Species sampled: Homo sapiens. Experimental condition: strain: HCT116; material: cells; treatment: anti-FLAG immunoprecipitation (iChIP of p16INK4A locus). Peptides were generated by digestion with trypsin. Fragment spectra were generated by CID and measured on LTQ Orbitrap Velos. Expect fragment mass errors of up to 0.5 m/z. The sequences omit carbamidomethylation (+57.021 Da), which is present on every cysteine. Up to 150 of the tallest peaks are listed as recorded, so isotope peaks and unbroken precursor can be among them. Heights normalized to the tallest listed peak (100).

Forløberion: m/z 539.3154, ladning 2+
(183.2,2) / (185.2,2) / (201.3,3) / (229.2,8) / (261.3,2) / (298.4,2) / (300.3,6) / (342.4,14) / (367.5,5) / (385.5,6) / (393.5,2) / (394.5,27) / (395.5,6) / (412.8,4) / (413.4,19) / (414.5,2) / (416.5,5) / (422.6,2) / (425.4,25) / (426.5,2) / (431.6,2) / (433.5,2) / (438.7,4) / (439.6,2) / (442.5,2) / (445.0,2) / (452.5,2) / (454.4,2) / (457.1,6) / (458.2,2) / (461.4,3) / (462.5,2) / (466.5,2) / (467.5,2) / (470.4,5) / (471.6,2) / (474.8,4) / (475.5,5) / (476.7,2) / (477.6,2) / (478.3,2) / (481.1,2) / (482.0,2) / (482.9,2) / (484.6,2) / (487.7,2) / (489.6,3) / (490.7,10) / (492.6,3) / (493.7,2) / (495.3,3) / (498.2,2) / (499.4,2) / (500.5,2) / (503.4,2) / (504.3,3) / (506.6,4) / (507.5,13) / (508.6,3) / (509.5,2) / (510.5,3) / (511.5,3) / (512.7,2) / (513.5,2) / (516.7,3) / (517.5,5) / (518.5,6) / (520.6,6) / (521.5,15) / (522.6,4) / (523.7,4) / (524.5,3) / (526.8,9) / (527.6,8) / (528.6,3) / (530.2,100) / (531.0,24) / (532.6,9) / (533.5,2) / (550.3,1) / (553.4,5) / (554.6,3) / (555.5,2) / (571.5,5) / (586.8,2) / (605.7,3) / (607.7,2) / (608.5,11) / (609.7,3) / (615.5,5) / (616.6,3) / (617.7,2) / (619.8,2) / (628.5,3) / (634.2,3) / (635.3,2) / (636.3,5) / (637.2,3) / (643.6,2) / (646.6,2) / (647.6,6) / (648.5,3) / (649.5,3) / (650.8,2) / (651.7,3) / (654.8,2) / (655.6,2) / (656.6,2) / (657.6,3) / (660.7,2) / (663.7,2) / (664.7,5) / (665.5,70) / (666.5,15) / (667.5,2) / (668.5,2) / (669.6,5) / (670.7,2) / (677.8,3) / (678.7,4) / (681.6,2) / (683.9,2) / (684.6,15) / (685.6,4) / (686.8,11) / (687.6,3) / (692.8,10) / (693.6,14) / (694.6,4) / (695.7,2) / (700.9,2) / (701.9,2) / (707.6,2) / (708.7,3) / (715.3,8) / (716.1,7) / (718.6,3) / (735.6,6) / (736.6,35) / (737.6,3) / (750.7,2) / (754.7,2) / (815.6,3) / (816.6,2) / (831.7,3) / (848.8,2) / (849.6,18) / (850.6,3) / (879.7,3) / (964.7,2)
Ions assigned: precursor-18(2+) = 530.2 | y7 = 665.5 | y8 = 736.6 | y4 = 394.5 | y9(2+) = 425.4 | b4 = 413.4 | y9 = 849.6 | b7 = 684.6 | b3 = 342.4 | y5 = 507.5 | y6 = 608.5 | b2 = 229.2 | a4 = 385.5 | y7-18 = 647.6 | b6-18 = 553.4 | b5 = 470.4 | b6 = 571.5 | b7 13C = 685.6 | a2 = 201.3 | y6 13C = 609.7 | y9 13C = 850.6 | y8-18 = 718.6 | y8 13C = 737.6 | y5 13C = 508.6 | y9-18 = 831.7 | y10 = 964.7 | b4 13C = 414.5 | b5 13C = 471.6
Putative peptide: LDLAGTLPGSK[+6.0201]
Posterior probability: 99%
Molecular formula: C41[13C]6H82N12O16 | Precursor error: -1.0 ppm | Explained intensity: 48% | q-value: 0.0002 | Protein: Proliferation marker protein Ki-67 (MKI67, P46013) | Taxon: Homo sapiens | Stretches of unproven order: P8-K11